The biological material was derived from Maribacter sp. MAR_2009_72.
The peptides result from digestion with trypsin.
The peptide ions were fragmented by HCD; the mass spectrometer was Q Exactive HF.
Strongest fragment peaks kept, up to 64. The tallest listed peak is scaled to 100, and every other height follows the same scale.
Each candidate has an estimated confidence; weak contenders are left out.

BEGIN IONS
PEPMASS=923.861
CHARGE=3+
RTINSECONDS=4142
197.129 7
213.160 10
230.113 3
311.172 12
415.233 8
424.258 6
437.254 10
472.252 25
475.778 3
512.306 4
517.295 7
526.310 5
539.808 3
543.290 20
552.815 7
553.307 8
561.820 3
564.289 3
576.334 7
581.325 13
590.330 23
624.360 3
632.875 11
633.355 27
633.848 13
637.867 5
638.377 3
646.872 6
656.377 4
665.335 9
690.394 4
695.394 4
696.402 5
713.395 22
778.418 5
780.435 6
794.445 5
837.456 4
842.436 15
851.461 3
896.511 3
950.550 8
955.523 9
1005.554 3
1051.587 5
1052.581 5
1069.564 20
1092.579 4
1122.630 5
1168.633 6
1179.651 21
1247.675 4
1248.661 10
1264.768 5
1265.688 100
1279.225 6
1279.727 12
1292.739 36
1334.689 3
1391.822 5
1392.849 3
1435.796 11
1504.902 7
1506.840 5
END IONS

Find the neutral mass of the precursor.
M = (m/z − 1.00728) × 3 = 2768.561 Da.

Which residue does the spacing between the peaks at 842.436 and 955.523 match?
Subtraction gives 113.087, which matches the residue mass of leucine or isoleucine (L/I) (113.084).

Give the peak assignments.
415.233 (y4) | 472.252 (y5 +G) | 543.290 (y6 +A) | 656.377 (y7 +L) | 713.395 (y8 +G) | 842.436 (y9 +E) | 955.523 (y10 +L) | 1069.564 (y11 +N) | 1168.633 (y12 +V) | 1265.688 (y13 +P) | 633.355 (y13(2+)) | 1435.796 (y15 +GL) | 1506.840 (y16 +A) | 1279.225 (y26(2+)) | 213.160 (b2 +VI) | 1391.822 (b14) | 696.402 (b14(2+)) | 1504.902 (b15 +L) | 1247.675 (y13-H2O) | 1248.661 (y13-NH3) | 1052.581 (y22-NH3(2+)) | 197.129 (internal PV) | 230.113 (internal TAG) | 311.172 (internal PVN) | 424.258 (internal LPVN) | 437.254 (internal PPNK) | 1279.727 (y26(2+)+i)

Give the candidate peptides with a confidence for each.
VIPPNKPVFGLTAGLPVNLEGLAGPNGK
Match probability: 99%
Other candidates: none